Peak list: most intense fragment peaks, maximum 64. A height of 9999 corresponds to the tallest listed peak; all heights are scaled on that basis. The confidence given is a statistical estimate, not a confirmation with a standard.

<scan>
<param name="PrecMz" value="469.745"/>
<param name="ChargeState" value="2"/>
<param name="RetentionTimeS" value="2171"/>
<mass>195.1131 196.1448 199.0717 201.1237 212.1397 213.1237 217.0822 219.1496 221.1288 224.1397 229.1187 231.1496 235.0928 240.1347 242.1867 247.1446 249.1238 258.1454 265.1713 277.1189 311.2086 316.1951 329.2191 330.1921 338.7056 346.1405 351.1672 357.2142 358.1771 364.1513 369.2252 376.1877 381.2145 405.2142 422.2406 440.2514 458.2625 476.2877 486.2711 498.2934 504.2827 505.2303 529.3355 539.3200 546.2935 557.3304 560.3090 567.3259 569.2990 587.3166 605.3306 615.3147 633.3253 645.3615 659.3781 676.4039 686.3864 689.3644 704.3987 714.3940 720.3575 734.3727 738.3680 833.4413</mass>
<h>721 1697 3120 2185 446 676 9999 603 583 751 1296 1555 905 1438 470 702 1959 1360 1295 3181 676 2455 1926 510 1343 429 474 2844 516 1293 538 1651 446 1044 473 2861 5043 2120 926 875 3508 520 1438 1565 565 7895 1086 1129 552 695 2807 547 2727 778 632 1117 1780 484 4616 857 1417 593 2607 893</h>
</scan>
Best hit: SLKEVFES
Reliability: 99%
Could also be: none found
Modifications: none
Bonds covered: 6 of 7
Measured neutral mass: 937.475 Da
Fragment assignments:
- 217.08: y2-H2O
- 557.33: b5
- 458.26: b4
- 704.40: b6
- 504.28: KEVF internal
- 277.12: FE internal
- 440.25: b4-H2O
- 357.21: KEV internal
- 738.37: y6
- 201.12: b2
- 249.12: FE-CO internal
- 329.22: b3
- 686.39: b6-H2O
- 376.19: EVF internal
- 539.32: b5-H2O
- 240.13: KE-H2O internal
- 529.34: a5
- 720.36: y6-H2O
- 258.15: KE internal
- 229.12: EV internal
- 364.15: y3-H2O
- 676.40: a6
- 235.09: y2
- 833.44: b7
- 247.14: VF internal
- 311.21: b3-H2O
- 219.15: VF-CO internal
- 505.23: EVFE internal
- 358.18: EVF-H2O internal
- 242.19: LK internal

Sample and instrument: Sample origin: Chlorobaculum tepidum TLS. Recorded for this sample: material: extracellular sulfur globules; time: 40 hours post incubation. Protein digestion was performed with trypsin. The method of fragmentation was HCD.